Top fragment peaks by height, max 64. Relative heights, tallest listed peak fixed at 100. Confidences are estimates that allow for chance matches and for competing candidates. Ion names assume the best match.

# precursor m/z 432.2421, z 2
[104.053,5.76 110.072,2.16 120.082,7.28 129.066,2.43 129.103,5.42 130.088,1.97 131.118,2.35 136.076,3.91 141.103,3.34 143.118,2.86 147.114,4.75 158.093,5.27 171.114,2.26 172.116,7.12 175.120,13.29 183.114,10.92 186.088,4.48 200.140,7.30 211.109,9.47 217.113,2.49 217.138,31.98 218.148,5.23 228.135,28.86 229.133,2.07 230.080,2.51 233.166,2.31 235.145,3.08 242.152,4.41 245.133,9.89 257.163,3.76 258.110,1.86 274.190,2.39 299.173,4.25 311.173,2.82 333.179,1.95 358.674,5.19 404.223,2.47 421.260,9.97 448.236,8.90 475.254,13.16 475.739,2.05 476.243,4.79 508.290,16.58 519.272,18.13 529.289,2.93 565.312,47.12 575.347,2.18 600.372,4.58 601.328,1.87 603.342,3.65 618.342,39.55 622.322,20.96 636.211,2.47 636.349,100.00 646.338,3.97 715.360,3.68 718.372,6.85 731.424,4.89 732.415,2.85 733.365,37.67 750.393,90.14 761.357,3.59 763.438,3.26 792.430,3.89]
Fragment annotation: 175.120 y1 +R, 274.190 y2 +V, 421.260 y3 +F, 508.290 y4 +S, 565.312 y5 +G, 636.349 y6 +A, 750.393 y7 +N, 228.135 b2 +IN, 299.173 b3 +A, 158.093 y1-17, 257.163 y2-17, 618.342 y6-18, 733.365 y7-17, 211.109 b2-17, 200.140 a2, 129.066 AG internal, 186.088 NA internal, 120.082 Imm-F
Candidate: INAGSFVR [99%]
Formula: C38H62N12O11; Calculated mass: 862.4661 Da; Precursor mass error: +4.1 ppm; Matched intensity: 63%; Backbone bonds with an ion: 7 of 7; Stretches of unproven order: none

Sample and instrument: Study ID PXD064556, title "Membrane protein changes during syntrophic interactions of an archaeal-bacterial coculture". The study covers Nitratidesulfovibrio vulgaris str. Hildenborough and Methanococcus maripaludis S2. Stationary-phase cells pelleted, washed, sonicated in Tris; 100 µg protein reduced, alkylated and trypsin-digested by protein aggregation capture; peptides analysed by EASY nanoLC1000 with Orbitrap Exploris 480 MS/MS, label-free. The digesting enzyme was trypsin. Acquired on Orbitrap Exploris 480 with HCD.